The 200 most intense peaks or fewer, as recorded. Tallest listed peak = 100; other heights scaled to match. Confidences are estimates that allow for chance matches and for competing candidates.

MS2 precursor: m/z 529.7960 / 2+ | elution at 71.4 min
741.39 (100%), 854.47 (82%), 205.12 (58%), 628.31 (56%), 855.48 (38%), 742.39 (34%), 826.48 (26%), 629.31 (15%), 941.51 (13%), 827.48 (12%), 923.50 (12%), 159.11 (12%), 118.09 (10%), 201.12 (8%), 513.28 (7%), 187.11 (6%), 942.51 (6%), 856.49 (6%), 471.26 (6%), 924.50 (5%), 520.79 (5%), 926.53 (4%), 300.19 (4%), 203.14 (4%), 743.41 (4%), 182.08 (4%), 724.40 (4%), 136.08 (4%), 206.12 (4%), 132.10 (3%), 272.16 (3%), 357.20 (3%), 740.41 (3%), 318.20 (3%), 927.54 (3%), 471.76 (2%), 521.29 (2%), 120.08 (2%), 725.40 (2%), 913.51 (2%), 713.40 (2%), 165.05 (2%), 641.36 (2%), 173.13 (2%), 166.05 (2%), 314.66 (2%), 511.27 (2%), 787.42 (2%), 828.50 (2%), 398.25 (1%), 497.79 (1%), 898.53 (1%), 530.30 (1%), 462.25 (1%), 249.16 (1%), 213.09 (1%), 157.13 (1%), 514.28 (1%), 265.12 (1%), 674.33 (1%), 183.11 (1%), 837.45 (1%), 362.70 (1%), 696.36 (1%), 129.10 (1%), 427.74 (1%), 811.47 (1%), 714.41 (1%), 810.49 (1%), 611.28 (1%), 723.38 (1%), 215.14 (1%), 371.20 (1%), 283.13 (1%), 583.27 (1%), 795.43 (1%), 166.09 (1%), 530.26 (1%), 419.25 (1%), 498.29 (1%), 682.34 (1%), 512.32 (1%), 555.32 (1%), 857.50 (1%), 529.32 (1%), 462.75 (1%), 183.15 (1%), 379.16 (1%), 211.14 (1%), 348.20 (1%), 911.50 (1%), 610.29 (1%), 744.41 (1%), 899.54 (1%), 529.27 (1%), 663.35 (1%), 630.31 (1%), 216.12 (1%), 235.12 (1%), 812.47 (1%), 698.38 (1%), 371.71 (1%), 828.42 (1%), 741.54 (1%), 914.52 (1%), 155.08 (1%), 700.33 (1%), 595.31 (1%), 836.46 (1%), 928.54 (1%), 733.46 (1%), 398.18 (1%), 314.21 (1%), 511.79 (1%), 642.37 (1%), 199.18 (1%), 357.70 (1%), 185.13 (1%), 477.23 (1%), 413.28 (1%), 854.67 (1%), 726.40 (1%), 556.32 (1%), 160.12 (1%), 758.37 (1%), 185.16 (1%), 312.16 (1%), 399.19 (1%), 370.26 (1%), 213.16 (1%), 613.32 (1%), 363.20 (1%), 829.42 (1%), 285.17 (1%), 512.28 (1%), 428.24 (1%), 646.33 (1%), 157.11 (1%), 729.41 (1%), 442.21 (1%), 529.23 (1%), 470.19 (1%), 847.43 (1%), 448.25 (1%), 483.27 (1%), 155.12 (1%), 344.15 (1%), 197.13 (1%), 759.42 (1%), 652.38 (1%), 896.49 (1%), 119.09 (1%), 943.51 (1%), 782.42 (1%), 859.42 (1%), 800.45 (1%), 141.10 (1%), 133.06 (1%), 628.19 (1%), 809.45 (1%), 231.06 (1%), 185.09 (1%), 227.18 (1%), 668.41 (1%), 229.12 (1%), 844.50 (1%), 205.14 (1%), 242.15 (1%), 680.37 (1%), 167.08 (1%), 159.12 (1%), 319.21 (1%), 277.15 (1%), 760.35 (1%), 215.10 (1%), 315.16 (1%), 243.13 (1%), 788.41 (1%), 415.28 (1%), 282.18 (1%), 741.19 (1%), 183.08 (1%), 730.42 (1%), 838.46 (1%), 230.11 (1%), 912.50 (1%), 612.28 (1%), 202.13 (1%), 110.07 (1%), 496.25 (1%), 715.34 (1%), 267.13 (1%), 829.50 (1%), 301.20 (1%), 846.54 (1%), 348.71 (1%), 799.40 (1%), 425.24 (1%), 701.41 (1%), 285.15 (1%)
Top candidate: RQIDDILSV
Confidence: high, 99%
Calculated mass: 1057.5768 Da; Precursor mass error: +0.6 ppm; Matched intensity: 79%; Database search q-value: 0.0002; Protein match: Aldo-keto reductase family 1 member A1 (AKR1A1, P14550); Residues: 167-175; Organism: Homo sapiens; Measured neutral mass: 1057.577 Da; Stretches of unproven order: R1-Q2
Peak identities:
ion	m/z
y1	118.09
y2	205.12
y3	318.20
b2	285.17
b3	398.25
b4	513.28
b5	628.31
b5^2	314.66
b6	741.39
b6^2	371.20
b7	854.47
b7^2	427.74
b8	941.51
b8^2	471.26
y2-H2O	187.11
y3-H2O	300.19
y4-H2O	413.28
b4-NH3	496.25
b5-H2O	610.29
b5-NH3	611.28
b6-H2O	723.38
b7-H2O	836.46
b7-NH3	837.45
b8-H2O	923.50
b8-H2O^2	462.25
a3	370.26
a6	713.40
a7	826.48
a8	913.51
parent-H2O^2	520.79
internal LS-CO	173.13
internal LS-H2O	183.11
internal IL-CO	199.18
internal LS	201.12
internal IL	227.18
internal ID	229.12
internal DD	231.06
internal QI	242.15
internal ILS	314.21
internal IDD	344.15
y1 M+1	119.09
internal LS M+1	202.13
y2 M+1	206.12
y3-H2O M+1	301.20
b5^2 M+1	315.16
y3 M+1	319.21
b7^2 M+1	428.24
b8-H2O^2 M+1	462.75
b8^2 M+1	471.76
b4 M+1	514.28
parent-H2O^2 M+1	521.29
b5-NH3 M+1	612.28
b5 M+1	629.31
b5 M+2	630.31
b6 M+1	742.39
a7 M+1	827.48
b7-NH3 M+1	838.46
b7 M+1	855.48
a8 M+1	914.52
b8-H2O M+1	924.50
b8 M+1	942.51
b8 M+2	943.51

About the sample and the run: The sample analysed here came from Homo sapiens. Sample details: extract: HLA-I bound peptides (immunoprecipitation). Enzyme field: none; sample not digested. Acquired on Orbitrap Fusion Lumos with HCD.